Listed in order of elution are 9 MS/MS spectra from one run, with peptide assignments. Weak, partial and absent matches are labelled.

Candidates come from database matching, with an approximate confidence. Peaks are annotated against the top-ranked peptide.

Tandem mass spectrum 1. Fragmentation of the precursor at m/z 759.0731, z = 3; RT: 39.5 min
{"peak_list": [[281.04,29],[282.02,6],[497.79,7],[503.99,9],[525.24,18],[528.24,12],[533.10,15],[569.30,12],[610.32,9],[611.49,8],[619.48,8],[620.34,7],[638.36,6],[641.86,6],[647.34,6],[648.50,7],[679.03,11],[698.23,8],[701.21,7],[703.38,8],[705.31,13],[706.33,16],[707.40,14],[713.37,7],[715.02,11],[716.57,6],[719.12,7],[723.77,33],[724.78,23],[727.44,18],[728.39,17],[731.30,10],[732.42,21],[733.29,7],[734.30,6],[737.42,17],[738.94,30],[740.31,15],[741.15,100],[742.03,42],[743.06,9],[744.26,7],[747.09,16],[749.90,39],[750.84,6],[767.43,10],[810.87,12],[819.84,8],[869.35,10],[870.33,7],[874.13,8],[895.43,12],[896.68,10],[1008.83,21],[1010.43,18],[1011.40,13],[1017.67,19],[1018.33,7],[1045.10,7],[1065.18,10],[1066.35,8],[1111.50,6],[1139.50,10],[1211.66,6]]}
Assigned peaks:
- 1017.67: y20(2+)
- 1010.43: y9
- 525.24: y5
- 533.10: b11(2+)
- 1011.40: y9 isotope
- 528.24: b5
- 569.30: b12(2+)
- 895.43: b9
- 679.03: y20(3+)
- 767.43: y7
- 1139.50: y10
- 1065.18: b21(2+)
- 497.79: b10(2+)
Peptide matches:
- (+57.02)-LASQAKPAAVAAENEEIGAHIK [70%]

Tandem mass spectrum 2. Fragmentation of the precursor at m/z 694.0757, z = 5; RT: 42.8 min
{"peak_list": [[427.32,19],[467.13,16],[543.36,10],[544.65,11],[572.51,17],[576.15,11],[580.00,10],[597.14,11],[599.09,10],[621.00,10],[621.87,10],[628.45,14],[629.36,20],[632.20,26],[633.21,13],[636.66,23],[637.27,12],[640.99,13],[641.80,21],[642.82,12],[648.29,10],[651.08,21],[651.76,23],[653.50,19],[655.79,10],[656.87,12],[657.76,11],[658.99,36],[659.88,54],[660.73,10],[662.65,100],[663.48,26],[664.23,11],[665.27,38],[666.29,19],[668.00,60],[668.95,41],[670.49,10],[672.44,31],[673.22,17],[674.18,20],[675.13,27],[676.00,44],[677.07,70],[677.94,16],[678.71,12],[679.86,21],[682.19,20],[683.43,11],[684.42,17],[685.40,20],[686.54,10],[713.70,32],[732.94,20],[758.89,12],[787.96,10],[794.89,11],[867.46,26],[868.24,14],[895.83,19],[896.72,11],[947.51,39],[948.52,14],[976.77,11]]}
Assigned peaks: nothing assigned
Peptide matches: no confident match

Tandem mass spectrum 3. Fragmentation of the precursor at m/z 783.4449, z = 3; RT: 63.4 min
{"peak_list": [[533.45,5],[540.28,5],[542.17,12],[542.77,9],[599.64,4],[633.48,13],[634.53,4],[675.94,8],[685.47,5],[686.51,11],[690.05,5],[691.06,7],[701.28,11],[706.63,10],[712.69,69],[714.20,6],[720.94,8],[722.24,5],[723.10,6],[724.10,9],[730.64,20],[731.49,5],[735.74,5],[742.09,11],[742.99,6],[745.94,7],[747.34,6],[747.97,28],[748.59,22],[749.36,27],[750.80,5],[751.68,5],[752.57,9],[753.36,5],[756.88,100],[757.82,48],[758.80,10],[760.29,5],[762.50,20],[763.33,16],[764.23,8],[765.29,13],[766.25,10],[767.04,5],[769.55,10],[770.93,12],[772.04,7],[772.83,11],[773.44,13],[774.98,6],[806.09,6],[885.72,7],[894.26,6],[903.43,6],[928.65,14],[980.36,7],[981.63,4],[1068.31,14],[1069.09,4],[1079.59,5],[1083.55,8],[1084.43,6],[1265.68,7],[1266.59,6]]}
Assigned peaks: nothing assigned
Peptide matches: none found

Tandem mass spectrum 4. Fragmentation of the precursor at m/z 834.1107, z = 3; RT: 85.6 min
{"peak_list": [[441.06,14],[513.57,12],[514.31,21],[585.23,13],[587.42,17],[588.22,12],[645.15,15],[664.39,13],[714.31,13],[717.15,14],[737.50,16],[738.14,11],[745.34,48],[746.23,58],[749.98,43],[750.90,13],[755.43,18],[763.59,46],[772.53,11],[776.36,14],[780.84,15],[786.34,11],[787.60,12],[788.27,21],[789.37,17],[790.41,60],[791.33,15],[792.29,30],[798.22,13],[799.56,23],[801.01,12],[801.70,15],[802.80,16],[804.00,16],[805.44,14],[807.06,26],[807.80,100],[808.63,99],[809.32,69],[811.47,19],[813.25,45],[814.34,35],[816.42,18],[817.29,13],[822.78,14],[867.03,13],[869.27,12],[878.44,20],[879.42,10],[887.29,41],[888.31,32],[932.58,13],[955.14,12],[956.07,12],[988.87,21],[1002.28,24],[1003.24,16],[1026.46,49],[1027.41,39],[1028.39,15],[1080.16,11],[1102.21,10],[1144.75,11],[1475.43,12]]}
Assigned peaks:
- 807.80: y15(2+)
- 1026.46: y10
- 745.34: y7
- 749.98: y14(2+)
- 887.29: b9
- 1027.41: y10 isotope
- 1002.28: b10
- 788.27: b8
- 878.44: b17(2+)
- 816.42: y8
- 587.42: y11(2+)
- 1003.24: b10 isotope
- 717.15: b7
- 664.39: b13(2+)
- 869.27: b9-H2O or b17-H2O(2+)
- 786.34: b15(2+)
Peptide matches:
- (+57.02)-IAAFADAAVDPIDFPLAPAYAVPK [35%]

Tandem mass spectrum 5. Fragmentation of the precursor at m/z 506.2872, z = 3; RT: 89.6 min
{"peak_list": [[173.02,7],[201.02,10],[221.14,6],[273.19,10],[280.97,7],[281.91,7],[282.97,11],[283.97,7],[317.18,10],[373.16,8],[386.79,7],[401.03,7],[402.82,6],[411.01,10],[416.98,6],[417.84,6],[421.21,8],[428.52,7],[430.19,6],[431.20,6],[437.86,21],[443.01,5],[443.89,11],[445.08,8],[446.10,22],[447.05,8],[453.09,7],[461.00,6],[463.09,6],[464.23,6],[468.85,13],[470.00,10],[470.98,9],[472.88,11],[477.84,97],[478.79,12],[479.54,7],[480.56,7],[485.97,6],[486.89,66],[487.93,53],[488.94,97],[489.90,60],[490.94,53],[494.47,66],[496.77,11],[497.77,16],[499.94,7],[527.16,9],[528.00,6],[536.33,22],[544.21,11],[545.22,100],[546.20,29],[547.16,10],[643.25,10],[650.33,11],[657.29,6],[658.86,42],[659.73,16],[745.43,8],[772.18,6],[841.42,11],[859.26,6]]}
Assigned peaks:
- 545.22: y4
- 477.84: b9-H2O(2+)
- 486.89: b9(2+)
- 658.86: y11(2+)
- 546.20: y4 isotope
- 446.10: y3
- 536.33: b10(2+)
- 437.86: y7(2+)
- 544.21: b5
- 841.42: b8-H2O
- 643.25: b6
- 201.02: b2
- 373.16: y6(2+)
- 745.43: y6
- 447.05: y3 isotope
- 173.02: a2
- 386.79: b7(2+)
- 431.20: b4
- 430.19: b8(2+)
- 772.18: b7
- 859.26: b8
Peptide matches:
- SLTELVESIVE(+57.02)IK [40%]
- SLTELVESIVEIK(+57.02) [30%]
Too few site-determining ions to place the modification firmly.

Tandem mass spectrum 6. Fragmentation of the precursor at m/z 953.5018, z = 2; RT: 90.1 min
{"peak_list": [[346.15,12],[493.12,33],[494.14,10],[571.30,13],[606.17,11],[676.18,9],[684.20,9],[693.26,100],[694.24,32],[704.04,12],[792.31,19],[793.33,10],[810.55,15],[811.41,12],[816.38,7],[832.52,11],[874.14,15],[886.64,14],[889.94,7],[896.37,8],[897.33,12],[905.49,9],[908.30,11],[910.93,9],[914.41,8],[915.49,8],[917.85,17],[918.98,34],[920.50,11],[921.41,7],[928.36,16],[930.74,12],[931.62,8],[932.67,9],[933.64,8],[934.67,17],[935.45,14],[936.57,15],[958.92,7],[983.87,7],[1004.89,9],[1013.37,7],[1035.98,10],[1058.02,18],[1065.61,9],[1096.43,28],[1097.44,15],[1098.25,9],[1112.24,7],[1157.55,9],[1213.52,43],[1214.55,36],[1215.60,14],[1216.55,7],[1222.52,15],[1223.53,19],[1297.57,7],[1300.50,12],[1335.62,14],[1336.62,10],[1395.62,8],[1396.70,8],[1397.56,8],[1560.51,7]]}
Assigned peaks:
- 693.26: y6
- 1213.52: b11
- 1214.55: b11 isotope
- 493.12: y4
- 694.24: y6 isotope
- 1096.43: b10-H2O
- 792.31: y7
- 1222.52: y11
- 1097.44: b10-H2O isotope
- 1335.62: y12
- 571.30: b5
- 1300.50: b12
- 346.15: y3
- 606.17: y5
- 494.14: y4 isotope
- 1336.62: y12 isotope
- 793.33: y7 isotope
- 905.49: y8
- 676.18: y6-NH3
- 684.20: b6
- 1395.62: b13-H2O
- 914.41: b8
- 896.37: b8-H2O
- 1396.70: b13-H2O isotope
- 889.94: y16(2+)
Peptide matches:
- (+57.02)-ATDLLLDDSLVSLFGNR [60%]
- ATD(+57.02)LLLDDSLVSLFGNR [5%]
Too few site-determining ions to place the modification firmly.

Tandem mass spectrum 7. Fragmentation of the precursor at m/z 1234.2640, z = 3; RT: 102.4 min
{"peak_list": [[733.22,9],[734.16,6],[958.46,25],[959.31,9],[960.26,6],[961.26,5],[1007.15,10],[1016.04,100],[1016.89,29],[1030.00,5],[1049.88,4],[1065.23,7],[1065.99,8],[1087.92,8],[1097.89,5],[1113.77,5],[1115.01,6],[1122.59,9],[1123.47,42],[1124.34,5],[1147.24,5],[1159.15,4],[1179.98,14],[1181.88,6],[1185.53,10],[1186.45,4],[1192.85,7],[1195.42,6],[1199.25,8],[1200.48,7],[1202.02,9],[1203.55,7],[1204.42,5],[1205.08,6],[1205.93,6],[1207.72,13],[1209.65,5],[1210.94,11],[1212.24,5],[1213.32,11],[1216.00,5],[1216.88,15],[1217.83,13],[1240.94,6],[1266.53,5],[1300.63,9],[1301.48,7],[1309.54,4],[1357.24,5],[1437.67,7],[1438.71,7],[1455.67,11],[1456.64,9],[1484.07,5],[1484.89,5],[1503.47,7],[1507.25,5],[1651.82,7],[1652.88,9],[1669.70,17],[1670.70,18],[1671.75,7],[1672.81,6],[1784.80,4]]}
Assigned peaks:
- 1016.04: y18(2+)
- 1123.47: y20(2+)
- 958.46: y17(2+)
- 1670.70: b15 isotope
- 1669.70: b15
- 1179.98: y21(2+)
- 1455.67: b13
- 1185.53: y11-H2O
- 733.22: y6
- 1456.64: b13 isotope
- 1652.88: b15-NH3
- 1300.63: y23(2+)
- 1437.67: b13-H2O
- 1203.55: y11
- 1651.82: b15-H2O
- 1507.25: y27(2+)
- 1484.07: b27(2+)
- 1357.24: y24(2+)
- 1204.42: y11 isotope
- 1784.80: b16
Peptide matches:
- TLPYLVSNVIELLDVDPNDQEEDGANIDLDSQR with an M+1 precursor [50%]
- TLPYLVSN(+0.98)VIELLDVDPNDQEEDGANIDLDSQR [20%]

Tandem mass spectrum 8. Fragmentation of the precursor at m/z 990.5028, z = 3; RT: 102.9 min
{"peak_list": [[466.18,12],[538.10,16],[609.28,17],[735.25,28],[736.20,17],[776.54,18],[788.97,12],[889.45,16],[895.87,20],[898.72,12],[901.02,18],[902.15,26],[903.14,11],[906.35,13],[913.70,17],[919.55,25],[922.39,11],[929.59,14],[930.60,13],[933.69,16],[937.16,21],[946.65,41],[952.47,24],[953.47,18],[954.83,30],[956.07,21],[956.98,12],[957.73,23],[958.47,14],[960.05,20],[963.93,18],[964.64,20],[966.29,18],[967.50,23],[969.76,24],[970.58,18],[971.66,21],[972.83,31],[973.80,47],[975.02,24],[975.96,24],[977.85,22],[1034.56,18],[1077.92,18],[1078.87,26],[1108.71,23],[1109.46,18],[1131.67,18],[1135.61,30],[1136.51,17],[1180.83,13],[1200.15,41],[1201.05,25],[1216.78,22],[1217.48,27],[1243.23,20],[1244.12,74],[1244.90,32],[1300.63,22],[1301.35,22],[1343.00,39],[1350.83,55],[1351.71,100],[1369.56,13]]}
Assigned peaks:
- 1350.83: y24(2+)
- 1200.15: y21(2+)
- 1135.61: y20(2+)
- 1216.78: b22(2+)
- 1300.63: y23(2+)
- 1131.67: b20(2+)
- 1077.92: y19(2+)
- 1034.56: y18(2+)
- 901.02: y24(3+)
- 609.28: y5
Peptide matches:
- (+57.02)-VLTLSEDSPYETLHSFISNAVAPFFK [35%]

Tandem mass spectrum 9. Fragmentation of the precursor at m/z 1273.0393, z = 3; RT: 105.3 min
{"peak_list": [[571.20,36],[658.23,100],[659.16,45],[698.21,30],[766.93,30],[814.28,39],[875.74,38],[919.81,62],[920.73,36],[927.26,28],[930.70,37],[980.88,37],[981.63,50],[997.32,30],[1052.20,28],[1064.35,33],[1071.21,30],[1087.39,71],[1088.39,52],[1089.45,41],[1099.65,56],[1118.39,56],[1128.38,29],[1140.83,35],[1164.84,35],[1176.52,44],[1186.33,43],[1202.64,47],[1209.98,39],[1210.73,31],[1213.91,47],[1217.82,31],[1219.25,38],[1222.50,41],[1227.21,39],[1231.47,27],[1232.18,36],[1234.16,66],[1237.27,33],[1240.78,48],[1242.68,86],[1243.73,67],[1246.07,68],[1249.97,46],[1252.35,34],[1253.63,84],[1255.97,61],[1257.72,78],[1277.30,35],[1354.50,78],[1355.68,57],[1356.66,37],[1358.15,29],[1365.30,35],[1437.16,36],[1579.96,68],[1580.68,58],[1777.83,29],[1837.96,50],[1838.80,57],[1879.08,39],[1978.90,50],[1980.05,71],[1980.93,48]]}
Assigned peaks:
- 658.23: y7
- 1257.72: y25(2+) or y13
- 1354.50: y14
- 1087.39: y11
- 1980.05: b18 isotope
- 1579.96: b30(2+)
- 919.81: y19(2+)
- 1838.80: y19 isotope
- 1088.39: y11 isotope
- 1978.90: b18
- 1837.96: y19
- 659.16: y7 isotope
- 1186.33: y12
- 814.28: y9
- 1232.18: b23(2+)
- 571.20: y6
- 1365.30: b26(2+)
- 698.21: b6
- 927.26: y10
Peptide matches:
- QVLFPLPTPLPVFTLLTTPGSELPAVC(+57.02)IGVSPGQAAK with an M+1 precursor [90%]
Calculated mass: 3815.0947 Da | Backbone bonds with an ion: 9 of 36 | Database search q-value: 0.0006

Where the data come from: enzyme=trypsin. Precursor fragmentation: CID. Fragments were measured at unit resolution, so match them within 0.5 m/z.